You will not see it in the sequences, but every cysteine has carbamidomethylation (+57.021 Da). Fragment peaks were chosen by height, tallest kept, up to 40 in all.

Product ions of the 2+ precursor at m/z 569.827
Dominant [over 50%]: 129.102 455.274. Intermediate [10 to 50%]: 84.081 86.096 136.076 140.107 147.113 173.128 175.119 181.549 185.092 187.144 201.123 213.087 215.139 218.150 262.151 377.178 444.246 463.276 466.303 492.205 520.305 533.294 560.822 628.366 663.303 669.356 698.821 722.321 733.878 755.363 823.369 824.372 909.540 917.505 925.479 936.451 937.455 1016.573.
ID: QTPK(prop)K(prop)PEAK
ID confidence: 0.90
Alternative assignments: -
Modified residues: propionylation on K4 and propionylation on K5
Calculated monoisotopic mass: 1137.6394 Da
Matched intensity: 45%
Cleavages seen: 5 of 8
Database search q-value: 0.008
From protein: Ribosomal L1 domain-containing protein 1 (RSL1D1, O76021)
Order taken from the database: Q1-T2, P3-K4, P6-E7
Labelled peaks: 84.081 (Imm-K-NH3); 129.102 (y1-H2O+); 147.113 (y1+); 201.123 (y2-NH3+); 213.087 (b2-NH3+); 218.150 (y2+); 444.246 (y4+); 455.274 (y7++); 466.303 (internal PK(prop)K(prop)); 560.822 (parent-H2O++); 628.366 (y5+); 909.540 (y7+)

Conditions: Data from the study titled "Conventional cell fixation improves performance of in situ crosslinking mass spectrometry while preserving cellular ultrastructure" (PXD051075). Species in the dataset: Escherichia coli and Homo sapiens. Experimental condition: strain: A549; material: cells; treatment: 4% formaldehyde fixation; dose: 1 mM labeling reagent; time: 30 min labeling; medium: Ham's F-12K with 10% FBS. Proteins were proteolysed with trypsin. Instrument used: Orbitrap Eclipse. Fragmentation used: HCD.